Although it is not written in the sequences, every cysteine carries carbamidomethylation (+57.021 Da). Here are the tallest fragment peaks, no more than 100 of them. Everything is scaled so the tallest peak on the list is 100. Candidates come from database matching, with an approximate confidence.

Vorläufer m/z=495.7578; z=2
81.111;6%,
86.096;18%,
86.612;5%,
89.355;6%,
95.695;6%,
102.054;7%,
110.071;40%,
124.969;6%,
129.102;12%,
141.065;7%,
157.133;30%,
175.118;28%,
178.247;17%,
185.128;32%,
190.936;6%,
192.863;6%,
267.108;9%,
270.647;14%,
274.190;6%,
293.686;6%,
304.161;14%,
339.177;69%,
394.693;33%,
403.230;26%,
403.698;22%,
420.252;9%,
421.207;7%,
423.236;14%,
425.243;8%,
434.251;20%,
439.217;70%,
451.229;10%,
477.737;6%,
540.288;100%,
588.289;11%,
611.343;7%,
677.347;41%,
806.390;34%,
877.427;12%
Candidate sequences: {"LAEHHVER": 0.99}
Modifications: none; Monoisotopic mass: 989.5043 Da; Precursor error: -3.3 ppm; Matched intensity: 81%; Backbone bonds with an ion: 7 of 7; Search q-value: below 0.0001; Precursor neutral mass: 989.501 Da
Identified fragments:
| m/z | ion |
|---|---|
| 86.10 | imm(L/I) |
| 102.05 | imm(E) |
| 110.07 | imm(H) |
| 157.13 | a2 |
| 175.12 | y1 |
| 185.13 | b2 |
| 267.11 | int EH |
| 270.65 | y4²⁺ |
| 304.16 | y2 |
| 339.18 | y5²⁺ |
| 394.69 | y6-H2O²⁺ |
| 403.23 | y3 |
| 403.70 | y6²⁺ |
| 423.24 | a4 |
| 439.22 | y7²⁺ |
| 451.23 | b4 |
| 540.29 | y4 |
| 588.29 | b5 |
| 677.35 | y5 |
| 806.39 | y6 |
| 877.43 | y7 |

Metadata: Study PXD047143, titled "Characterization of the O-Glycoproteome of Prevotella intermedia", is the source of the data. The sample analysed here came from Prevotella intermedia ATCC 25611 = DSM 20706. Proteins were subjected to digestion with trypsin. The mass spectrometer used for acquisition was Orbitrap Fusion Lumos.